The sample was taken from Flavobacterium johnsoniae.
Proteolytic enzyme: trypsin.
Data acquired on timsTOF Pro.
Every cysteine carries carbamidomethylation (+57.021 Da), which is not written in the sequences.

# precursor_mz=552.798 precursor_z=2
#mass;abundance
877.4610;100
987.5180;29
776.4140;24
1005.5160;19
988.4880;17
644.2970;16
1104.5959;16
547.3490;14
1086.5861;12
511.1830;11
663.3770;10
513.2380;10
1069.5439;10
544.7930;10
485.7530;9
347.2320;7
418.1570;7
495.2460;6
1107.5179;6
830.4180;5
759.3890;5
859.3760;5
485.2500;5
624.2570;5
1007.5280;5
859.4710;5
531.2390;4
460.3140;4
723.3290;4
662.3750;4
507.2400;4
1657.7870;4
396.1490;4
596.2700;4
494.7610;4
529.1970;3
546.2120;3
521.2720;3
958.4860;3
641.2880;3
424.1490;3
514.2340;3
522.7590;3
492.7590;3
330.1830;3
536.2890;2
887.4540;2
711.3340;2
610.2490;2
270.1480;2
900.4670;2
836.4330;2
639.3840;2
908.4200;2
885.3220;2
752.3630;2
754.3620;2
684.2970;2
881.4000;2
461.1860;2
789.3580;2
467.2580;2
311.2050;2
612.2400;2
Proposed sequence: VQTNDSIISK
Estimated probability: 0.99
Next best: n/a
Mods: none; Elemental formula: C46H81N13O18; Bond coverage: 8 of 9; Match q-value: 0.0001
Identified fragments:
347.2320,y3
418.1570,internal TNDS
460.3140,y4
547.3490,y5
662.3750,y6
759.3890,y7-NH3
776.4140,y7
877.4610,y8
958.4860,b9
987.5180,y9-H2O
988.4880,y9-NH3
1005.5160,y9
1104.5959,parent